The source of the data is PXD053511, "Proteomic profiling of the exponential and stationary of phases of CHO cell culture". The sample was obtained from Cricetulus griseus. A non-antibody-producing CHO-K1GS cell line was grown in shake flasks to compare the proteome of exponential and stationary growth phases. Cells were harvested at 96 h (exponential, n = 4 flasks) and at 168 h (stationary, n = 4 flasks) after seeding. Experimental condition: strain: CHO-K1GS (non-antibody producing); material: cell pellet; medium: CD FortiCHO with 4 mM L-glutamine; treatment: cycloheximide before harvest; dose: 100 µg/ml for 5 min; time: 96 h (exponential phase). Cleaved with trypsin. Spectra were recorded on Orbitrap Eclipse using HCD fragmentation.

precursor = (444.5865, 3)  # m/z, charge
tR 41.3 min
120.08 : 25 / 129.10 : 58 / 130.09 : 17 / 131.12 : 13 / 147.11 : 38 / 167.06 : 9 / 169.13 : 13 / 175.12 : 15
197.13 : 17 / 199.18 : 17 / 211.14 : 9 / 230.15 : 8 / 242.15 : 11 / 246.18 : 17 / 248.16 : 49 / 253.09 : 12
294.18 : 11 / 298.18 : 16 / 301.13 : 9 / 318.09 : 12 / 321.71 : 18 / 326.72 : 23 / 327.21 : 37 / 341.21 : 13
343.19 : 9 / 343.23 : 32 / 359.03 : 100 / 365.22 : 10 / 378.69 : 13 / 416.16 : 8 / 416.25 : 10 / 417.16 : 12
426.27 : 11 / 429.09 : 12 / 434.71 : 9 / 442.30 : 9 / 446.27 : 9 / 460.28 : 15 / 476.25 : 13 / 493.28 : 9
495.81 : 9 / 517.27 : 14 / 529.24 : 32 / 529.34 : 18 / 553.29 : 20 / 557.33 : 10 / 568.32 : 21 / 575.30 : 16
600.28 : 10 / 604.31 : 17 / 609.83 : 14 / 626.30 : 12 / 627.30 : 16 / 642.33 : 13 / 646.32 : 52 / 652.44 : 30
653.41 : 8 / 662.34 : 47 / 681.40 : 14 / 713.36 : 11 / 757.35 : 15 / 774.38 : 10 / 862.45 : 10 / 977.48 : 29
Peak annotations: 129.10 y1-18, 130.09 y1-17, 147.11 y1, 169.13 b3-18(2+), 199.18 a2, 246.18 y2, 318.09 internal SDD, 417.16 internal SDDV, 460.28 y4, 529.34 a5, 553.29 y10(2+), 557.33 b5, 575.30 y5, 609.83 y11(2+), 662.34 y6, 862.45 y8, 977.48 y9
Proposed sequence: ILKDSLSDDVVK, secure, 99%
Elemental formula: C58H102N14O21; Bond coverage: 10 of 11; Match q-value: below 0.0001; Measured neutral mass: 1330.738 Da; Order not fixed by the main ion series: D9-V10
Looks chimeric with: LYHDIAQQAFK/3 at m/z 445.24, with 294.18 y2, 365.22 y3, 493.28 y4, 529.24 b4, 642.33 b5, 713.36 b6